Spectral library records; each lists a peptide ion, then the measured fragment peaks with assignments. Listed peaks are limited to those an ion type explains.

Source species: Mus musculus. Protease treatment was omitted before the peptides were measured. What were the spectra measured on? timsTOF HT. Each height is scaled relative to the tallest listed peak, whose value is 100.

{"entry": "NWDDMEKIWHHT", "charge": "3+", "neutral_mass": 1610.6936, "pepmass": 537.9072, "peak_list": [[239.118, 7, "y2-H2O"], [257.122, 12, "y2"], [273.134, 26, "a2"], [284.101, 7, "b2-NH3"], [394.181, 29, "y3"], [499.889, 6, "y11+++"], [532.236, 11, "precursor-NH3+++"], [541.268, 16, "y8++"], [580.266, 51, "y4"], [589.774, 6, "y9-H2O++"], [598.780, 18, "y9++"], [647.287, 23, "y10-H2O++"], [656.295, 100, "y10++"], [669.288, 11, "b10-H2O++"], [669.788, 12, "b10-NH3++"], [693.349, 34, "y5"], [740.328, 5, "y11-H2O++"], [749.335, 5, "y11++"], [821.442, 6, "y6"]]}
Confidence: firm, 99%

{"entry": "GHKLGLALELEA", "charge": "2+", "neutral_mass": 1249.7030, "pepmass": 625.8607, "peak_list": [[201.085, 13, "y2-H2O"], [243.132, 31, "int(LE)"], [314.169, 7, "y3-H2O"], [323.182, 18, "b3"], [332.180, 11, "y3"], [354.165, 11, "int(ELE-H2O)"], [355.232, 6, "int(LGLA)"], [372.174, 9, "int(ELE)"], [395.749, 25, "b8++"], [427.254, 7, "int(LALE)"], [436.267, 23, "b4"], [451.266, 15, "b9-H2O++"], [460.272, 100, "b9++"], [461.223, 6, "y4"], [493.290, 10, "b5"], [516.814, 68, "b10++"], [556.298, 13, "y5-H2O"], [578.382, 11, "a6"], [581.336, 56, "b11++"], [606.374, 42, "b6"], [616.855, 9, "precursor-H2O++"], [649.417, 8, "a7"], [677.410, 54, "b7"], [762.498, 11, "a8"], [790.495, 57, "b8"], [891.539, 6, "a9"], [901.523, 14, "b9-H2O"], [919.537, 93, "b9"], [1004.626, 6, "a10"], [1032.622, 40, "b10"], [1056.624, 12, "y10"]]}
Confidence: firm, 99%

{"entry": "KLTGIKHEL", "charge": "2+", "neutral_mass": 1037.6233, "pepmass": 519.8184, "peak_list": [[224.173, 3, "b2-H2O"], [225.159, 6, "b2-NH3"], [242.184, 12, "b2"], [243.133, 12, "y2-H2O"], [380.743, 7, "b7-H2O++"], [382.247, 4, "b4-H2O"], [385.244, 8, "int(LTGI)"], [398.204, 58, "y3"], [399.229, 19, "y7++"], [400.256, 4, "b4"], [445.267, 10, "b8-H2O++"], [445.761, 18, "b8-NH3++"], [454.273, 39, "b8++"], [455.770, 4, "y8++"], [485.346, 18, "a5"], [508.294, 10, "y4-H2O"], [510.812, 18, "precursor-H2O++"], [511.302, 3, "precursor-NH3++"], [513.339, 13, "b5"], [526.299, 37, "y4"], [639.385, 6, "y5"], [641.431, 12, "b6"], [696.406, 24, "y6"], [760.491, 11, "b7-H2O"], [778.493, 19, "b7"], [779.443, 28, "y7-H2O"], [797.456, 100, "y7"], [892.525, 12, "y8-H2O"], [910.537, 37, "y8"]]}
Confidence: firm, 99%

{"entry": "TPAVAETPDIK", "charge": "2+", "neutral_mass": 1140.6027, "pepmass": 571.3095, "peak_list": [[242.149, 8, "a3"], [260.197, 10, "y2"], [270.143, 55, "b3"], [326.169, 13, "int(PDI)"], [339.203, 7, "int(PAVA)"], [341.218, 9, "a4"], [369.208, 27, "b4"], [440.248, 7, "b5"], [472.278, 47, "y4"], [520.781, 58, "y10++"], [562.307, 11, "precursor-H2O++"], [569.289, 17, "b6"], [573.320, 21, "y5"], [670.345, 20, "b7"], [702.367, 11, "y6"], [773.402, 100, "y7"], [872.474, 69, "y8"], [882.421, 11, "b9"], [943.511, 21, "y9"]]}
Confidence: firm, 99%

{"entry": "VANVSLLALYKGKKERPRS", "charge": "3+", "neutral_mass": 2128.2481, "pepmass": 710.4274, "peak_list": [[285.155, 18, "b3"], [359.201, 5, "y3"], [384.223, 10, "b4"], [453.245, 6, "b5-H2O"], [454.231, 5, "b5-NH3"], [515.310, 4, "y4"], [567.307, 4, "b6-NH3"], [584.348, 4, "b6"], [624.866, 23, "y10++"], [677.404, 8, "y18+++"], [681.402, 12, "y11++"], [716.922, 26, "y12++"], [773.467, 36, "y13++"], [830.009, 20, "y14++"], [864.517, 5, "b9-NH3"], [873.524, 100, "y15++"], [923.055, 29, "y16++"], [980.085, 28, "y17++"], [980.578, 41, "y17++ isotope"], [1015.601, 16, "y18++"]]}
Confidence: firm, 99%

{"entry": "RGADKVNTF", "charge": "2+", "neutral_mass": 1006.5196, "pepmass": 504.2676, "peak_list": [[249.123, 10, "y2-H2O"], [267.131, 21, "y2"], [305.174, 44, "b6-H2O++"], [362.691, 38, "b7-NH3++"], [363.166, 23, "y3-H2O"], [371.204, 45, "b7++"], [382.180, 7, "b4-H2O"], [400.194, 82, "b4"], [412.722, 51, "b8-H2O++"], [413.214, 12, "b8-NH3++"], [421.727, 39, "b8++"], [495.263, 84, "precursor-H2O++"], [495.757, 100, "precursor-NH3++"], [511.264, 15, "b5-NH3"], [528.290, 47, "b5"], [599.364, 33, "a6"], [609.346, 11, "b6-H2O"], [627.358, 88, "b6"], [724.374, 32, "b7-NH3"], [741.404, 38, "b7"]]}
Confidence: firm, 99%